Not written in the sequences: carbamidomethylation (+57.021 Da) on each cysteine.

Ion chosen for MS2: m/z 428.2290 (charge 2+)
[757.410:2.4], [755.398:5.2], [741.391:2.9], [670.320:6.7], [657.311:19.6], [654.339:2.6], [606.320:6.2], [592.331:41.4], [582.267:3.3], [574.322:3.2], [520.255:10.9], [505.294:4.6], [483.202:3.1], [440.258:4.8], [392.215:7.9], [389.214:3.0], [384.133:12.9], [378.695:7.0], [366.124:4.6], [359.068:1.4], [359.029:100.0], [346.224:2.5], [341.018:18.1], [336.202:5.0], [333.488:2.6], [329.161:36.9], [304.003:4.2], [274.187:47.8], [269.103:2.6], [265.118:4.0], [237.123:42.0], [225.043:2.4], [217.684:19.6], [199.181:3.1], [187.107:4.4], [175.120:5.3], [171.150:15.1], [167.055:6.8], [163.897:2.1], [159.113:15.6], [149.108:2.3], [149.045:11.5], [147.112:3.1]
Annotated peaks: 175.120 is y1 | 274.187 is y2 | 389.214 is y3 | 520.255 is y4 | 657.311 is y5 | 329.161 is y5²⁺ | 378.695 is y6²⁺ | 336.202 is b3 | 582.267 is b5 | 171.150 is a2 | 384.133 is internal-HMD | 483.202 is internal-VHMD
Proposed peptides:
1) VVHMDVR (99%)
Monoisotopic mass: 854.4433 Da
Error: +0.2 ppm
Backbone bonds with an ion: 6 of 6
Source protein: Apoptosis-inducing factor 1, mitochondrial (aifm1, A0A8M2BCB6)
Precursor neutral mass: 854.443 Da
Residues whose order the peaks leave open: none

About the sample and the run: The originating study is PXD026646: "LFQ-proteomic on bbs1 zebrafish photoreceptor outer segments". Sampled organism(s): Danio rerio. Conditions of this sample: material: photoreceptor outer segments (retina); genotype: bbs1 knockout; time: adult, 5 months; extract: sucrose gradient enriched outer segments. Proteins were cut into peptides with trypsin. Acquisition: HCD on Q Exactive HF.